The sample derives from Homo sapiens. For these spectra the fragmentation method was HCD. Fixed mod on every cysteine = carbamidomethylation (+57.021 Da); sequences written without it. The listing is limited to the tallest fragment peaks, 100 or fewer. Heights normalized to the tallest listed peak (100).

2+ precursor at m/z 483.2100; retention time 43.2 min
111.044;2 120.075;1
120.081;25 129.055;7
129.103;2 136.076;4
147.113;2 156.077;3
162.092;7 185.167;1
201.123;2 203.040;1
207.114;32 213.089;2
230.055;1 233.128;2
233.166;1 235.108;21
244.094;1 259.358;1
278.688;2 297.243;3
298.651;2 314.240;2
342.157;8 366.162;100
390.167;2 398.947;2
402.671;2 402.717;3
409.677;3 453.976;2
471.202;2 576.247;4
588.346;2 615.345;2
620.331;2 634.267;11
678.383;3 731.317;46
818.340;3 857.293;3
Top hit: FSPYEWH
Conf.: confident, 99%
Theoretical neutral mass: 964.4079 Da | Mass error: -2.6 ppm | Explained intensity: 80%
Peak assignments:
156.077: y1
342.157: y2
471.202: y3
634.267: y4
731.317: y5
366.162: y5²⁺
818.340: y6
409.677: y6²⁺
235.108: b2
207.114: a2
390.167: internal PYE
576.247: internal PYEW
120.081: imm F
136.076: imm Y